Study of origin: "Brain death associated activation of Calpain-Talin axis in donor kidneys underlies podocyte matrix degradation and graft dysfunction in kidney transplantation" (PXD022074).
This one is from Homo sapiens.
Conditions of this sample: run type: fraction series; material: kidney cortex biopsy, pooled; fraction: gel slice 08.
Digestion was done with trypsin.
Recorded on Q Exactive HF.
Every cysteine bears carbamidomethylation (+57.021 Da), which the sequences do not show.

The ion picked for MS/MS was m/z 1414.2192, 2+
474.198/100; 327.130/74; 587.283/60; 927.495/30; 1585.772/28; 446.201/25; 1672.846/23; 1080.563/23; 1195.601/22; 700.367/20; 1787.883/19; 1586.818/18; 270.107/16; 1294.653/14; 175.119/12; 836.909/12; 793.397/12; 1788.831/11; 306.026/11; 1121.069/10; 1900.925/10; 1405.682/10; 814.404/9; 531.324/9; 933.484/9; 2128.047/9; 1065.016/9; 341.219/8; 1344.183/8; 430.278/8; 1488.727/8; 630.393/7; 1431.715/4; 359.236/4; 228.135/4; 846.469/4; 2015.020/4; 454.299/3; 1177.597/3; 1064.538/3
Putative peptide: (+26.02)-DGAGFLINLIDSPGHVDFSSEVTAALR
Match confidence: fairly confident, 90%
Next best: -
Modifications: an acetaldehyde adduct on the N-terminus | Calculated mass: 2826.4188 Da | Matched intensity: 91% | Backbone bonds with an ion: 22 of 26 | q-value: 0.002 | Protein match: Elongation factor 2 (EEF2, P13639) | Protein positions: 94-120 | Organism: Homo sapiens | Precursor neutral mass: 2826.424 Da
Ion assignments:
175.119 → y1+
228.135 → internal IN
270.107 → b3+
327.130 → b4+
341.219 → internal LIN
359.236 → y3+
430.278 → y4+
446.201 → a5+
454.299 → internal LINL
474.198 → b5+
531.324 → y5+
587.283 → b6+
630.393 → y6+
700.367 → b7+
793.397 → y15++
814.404 → b8+
836.909 → y16++
846.469 → y8+
927.495 → b9+
933.484 → y9+
1064.538 → y20++
1080.563 → y10+
1121.069 → y21++
1177.597 → y11-H2O+
1195.601 → y11+
1294.653 → y12+
1405.682 → precursor-NH3++
1431.715 → y13+
1488.727 → y14+
1585.772 → y15+
1672.846 → y16+
1787.883 → y17+
1900.925 → y18+
2128.047 → y20+